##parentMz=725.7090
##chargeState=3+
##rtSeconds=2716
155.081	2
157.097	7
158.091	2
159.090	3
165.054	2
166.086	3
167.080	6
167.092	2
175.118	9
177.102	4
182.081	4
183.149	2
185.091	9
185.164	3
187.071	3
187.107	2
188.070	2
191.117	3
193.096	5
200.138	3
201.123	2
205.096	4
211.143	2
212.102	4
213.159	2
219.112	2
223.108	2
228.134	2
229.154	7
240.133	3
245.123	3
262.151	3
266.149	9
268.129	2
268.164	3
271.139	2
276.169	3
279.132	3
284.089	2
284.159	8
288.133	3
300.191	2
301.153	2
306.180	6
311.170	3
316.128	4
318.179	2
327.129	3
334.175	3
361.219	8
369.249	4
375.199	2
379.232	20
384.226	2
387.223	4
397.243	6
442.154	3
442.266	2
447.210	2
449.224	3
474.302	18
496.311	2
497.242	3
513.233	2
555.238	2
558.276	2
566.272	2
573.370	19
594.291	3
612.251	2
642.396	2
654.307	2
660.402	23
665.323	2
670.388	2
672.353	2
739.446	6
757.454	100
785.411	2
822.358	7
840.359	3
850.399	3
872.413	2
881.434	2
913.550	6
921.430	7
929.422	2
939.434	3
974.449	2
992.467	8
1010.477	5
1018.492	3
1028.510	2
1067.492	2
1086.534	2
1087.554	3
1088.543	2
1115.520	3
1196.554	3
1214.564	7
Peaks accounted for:
y7	757.454
y6	660.402
y7^2	379.232
y5	573.370
y4	474.302
int PS	185.091
int VPS-H2O	266.149
y1	175.118
y3	361.219
int VPS	284.159
int GV	157.097
int PSVI	397.243
y9	913.550
int PS-H2O	167.080
y7-H2O	739.446
int FG	205.096
int FG-CO	177.102
y2-NH3	245.123
int AF-CO	191.117
b1	187.071
int VL-CO	185.164
y2	262.151
int VAFG	375.199
int PSVIV	496.311
int SV	187.107
int VL	213.159
int VAF	318.179
y1-NH3	158.091
int SVI	300.191
int AF	219.112
y6-H2O	642.396
Putative peptide: (+57.02)-EGVLDAMGDVAFGVPSVIVSR
Confidence: weak
Other possibilities: EGVLDAM(+57.02)GDVAFGVPSVIVSR - very weak

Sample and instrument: enzyme=trypsin. Fragmented using HCD.